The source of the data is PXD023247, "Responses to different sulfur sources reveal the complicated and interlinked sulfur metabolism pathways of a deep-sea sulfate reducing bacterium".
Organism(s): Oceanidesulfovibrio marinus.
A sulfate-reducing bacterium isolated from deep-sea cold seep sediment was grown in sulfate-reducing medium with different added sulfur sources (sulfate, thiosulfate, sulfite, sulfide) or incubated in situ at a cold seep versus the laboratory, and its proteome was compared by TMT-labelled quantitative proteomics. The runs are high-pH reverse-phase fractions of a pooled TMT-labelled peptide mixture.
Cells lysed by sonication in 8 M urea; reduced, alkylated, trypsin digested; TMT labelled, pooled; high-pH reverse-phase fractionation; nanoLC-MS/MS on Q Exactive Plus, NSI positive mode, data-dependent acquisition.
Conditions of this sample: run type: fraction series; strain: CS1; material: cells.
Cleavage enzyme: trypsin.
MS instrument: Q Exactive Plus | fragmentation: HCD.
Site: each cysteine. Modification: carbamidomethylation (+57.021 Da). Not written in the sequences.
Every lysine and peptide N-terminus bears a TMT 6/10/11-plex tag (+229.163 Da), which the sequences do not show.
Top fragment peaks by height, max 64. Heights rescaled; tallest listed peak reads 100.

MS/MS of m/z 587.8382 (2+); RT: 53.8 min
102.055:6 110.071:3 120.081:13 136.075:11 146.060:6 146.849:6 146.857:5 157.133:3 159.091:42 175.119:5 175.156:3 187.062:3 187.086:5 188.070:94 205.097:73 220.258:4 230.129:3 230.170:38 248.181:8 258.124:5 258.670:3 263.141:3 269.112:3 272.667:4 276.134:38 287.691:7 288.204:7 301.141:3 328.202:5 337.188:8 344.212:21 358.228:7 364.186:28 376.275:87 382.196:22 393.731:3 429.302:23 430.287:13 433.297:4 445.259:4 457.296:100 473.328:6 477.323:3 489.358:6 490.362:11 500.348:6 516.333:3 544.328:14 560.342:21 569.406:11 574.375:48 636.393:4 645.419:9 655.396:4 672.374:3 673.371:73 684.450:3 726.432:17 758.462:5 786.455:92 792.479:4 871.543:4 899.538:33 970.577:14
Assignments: imm(E) = 102.055, imm(W) = 159.091, y1-H2O = 187.086, y1 = 205.097, whole tag = 230.170, y2-H2O = 258.124, y2 = 276.134, b1 = 358.228, b2 = 445.259, a3 = 516.333, b3 = 544.328, b4 = 673.371, a5 = 758.462, b5 = 786.455, a6 = 871.543, b6 = 899.538, b7 = 970.577
Peptide candidates: {"QSVELLAW": 0.99}
Calculated mass: 1173.6597 Da | Bond coverage: 7 of 7 | Protein match: Dihydroorotase (pyrC, A0ABX6NHQ6) | Species: Oceanidesulfovibrio marinus | Measured neutral mass: 1173.662 Da | Order taken from the database: none